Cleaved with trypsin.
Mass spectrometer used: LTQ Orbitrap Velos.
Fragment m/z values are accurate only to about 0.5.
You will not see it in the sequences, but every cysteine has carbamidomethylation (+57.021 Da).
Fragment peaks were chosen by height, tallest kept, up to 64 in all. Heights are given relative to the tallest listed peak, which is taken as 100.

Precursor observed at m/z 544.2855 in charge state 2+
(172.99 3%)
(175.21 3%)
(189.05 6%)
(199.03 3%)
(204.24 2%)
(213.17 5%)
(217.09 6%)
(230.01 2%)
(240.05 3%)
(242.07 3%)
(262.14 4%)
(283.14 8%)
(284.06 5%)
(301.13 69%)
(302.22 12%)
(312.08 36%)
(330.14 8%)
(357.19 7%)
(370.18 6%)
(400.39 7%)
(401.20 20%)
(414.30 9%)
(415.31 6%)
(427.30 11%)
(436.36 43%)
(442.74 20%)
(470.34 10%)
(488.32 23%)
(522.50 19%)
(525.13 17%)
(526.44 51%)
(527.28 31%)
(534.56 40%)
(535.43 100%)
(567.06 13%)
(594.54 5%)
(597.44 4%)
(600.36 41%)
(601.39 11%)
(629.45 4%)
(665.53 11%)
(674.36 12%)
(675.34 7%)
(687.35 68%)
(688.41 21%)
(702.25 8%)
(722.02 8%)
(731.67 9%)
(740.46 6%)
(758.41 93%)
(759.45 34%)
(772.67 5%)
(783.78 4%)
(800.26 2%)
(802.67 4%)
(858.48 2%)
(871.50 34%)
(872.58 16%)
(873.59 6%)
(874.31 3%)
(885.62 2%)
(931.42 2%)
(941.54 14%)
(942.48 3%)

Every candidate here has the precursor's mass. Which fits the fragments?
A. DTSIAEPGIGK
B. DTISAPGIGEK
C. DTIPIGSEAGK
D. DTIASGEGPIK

The answer is D.

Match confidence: 0.99
Identified fragments: [(357.19, "y3"), (414.30, "y4"), (600.36, "y6"), (301.13, "y6++"), (687.35, "y7"), (758.41, "y8"), (871.50, "y9"), (436.36, "y9++"), (217.09, "b2"), (330.14, "b3"), (401.20, "b4"), (488.32, "b5"), (674.36, "b7"), (941.54, "b10"), (740.46, "y8-H2O"), (427.30, "y9-H2O++"), (199.03, "b2-H2O"), (312.08, "b3-H2O"), (470.34, "b5-H2O"), (189.05, "a2"), (535.43, "precursor-H2O++"), (601.39, "y6 13C"), (675.34, "b7 13C"), (688.41, "y7 13C"), (759.45, "y8 13C"), (872.58, "y9 13C"), (942.48, "b10 13C")]